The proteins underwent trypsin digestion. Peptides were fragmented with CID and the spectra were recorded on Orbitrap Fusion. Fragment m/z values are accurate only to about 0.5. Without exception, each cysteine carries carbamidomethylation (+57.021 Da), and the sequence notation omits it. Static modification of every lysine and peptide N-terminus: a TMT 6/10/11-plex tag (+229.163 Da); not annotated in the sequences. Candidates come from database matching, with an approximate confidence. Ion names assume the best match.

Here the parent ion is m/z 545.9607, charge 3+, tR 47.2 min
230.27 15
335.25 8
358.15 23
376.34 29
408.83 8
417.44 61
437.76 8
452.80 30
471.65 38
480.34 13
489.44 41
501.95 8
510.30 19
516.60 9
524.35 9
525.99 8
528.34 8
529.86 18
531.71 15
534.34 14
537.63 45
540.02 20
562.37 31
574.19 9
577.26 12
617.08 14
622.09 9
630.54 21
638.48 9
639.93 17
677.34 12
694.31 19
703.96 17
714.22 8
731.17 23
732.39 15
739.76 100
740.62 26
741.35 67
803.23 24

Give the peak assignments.
- 376.34: y1
- 562.37: y2
- 677.34: y3
- 417.44: y4²⁺
- 510.30: y6²⁺
- 574.19: y7²⁺
- 638.48: y8²⁺
- 489.44: b2
- 803.23: b5
- 480.34: b6²⁺
- 537.63: b7²⁺
- 540.02: p-H2O³⁺

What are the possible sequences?
MQQADRDWK 0.99

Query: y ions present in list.
y1, y2, y3, y4, y6, y7 and y8.

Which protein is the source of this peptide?
Nipped-B-like protein (NIPBL, Q6KC79), residues 2248 to 2256.

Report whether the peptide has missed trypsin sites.
The chain stayed uncut after R6, which makes 1.